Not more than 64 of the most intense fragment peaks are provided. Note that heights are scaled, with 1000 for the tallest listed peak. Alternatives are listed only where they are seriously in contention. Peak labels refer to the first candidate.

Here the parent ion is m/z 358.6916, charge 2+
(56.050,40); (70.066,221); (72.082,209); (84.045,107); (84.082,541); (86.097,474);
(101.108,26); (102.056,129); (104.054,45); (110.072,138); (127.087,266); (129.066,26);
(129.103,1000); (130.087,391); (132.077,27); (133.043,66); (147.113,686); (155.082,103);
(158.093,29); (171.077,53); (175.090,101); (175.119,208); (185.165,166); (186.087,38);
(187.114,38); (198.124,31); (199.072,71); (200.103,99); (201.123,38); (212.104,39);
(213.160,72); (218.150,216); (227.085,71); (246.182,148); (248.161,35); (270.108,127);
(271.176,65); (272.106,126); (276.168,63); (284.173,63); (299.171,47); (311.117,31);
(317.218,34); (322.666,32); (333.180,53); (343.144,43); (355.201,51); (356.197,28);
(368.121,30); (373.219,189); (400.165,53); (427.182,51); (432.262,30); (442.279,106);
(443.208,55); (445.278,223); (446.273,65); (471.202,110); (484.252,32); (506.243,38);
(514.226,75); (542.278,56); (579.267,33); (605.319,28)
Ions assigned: [(147.11, "y1 +K"), (246.18, "y2 +V"), (317.22, "y3 +A"), (445.28, "y5 +GA"), (272.11, "b2 +C[Pyro-carbamidomethyl]K"), (400.17, "b4 +GA"), (471.20, "b5 +A"), (129.10, "y1-18"), (130.09, "y1-17"), (311.12, "b3-18"), (443.21, "a5"), (200.10, "internal GAA"), (299.17, "internal GAAV"), (72.08, "Imm-V"), (84.08, "Imm-K-17"), (101.11, "Imm-K")]
Ranking: {"C[Pyro-carbamidomethyl]KGAAVK": "40%"}

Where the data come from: Organism: Mus musculus. Whole brain lysate pretreated with GDP or GTPγS; anti-Gαo or control IgG crosslinked-bead IP; short SDS-PAGE gel plug, in-gel trypsin digestion; nanoACQUITY UPLC C18, Q Exactive Plus DDA HCD. Experimental condition: material: whole brain lysate immunoprecipitate; treatment: anti-Gαo IP, GDP; dose: 100 µM nucleotide; extract: gel plug in-gel tryptic digest. The enzyme used for digestion was trypsin. Note that the data were acquired on Q Exactive Plus with HCD fragmentation.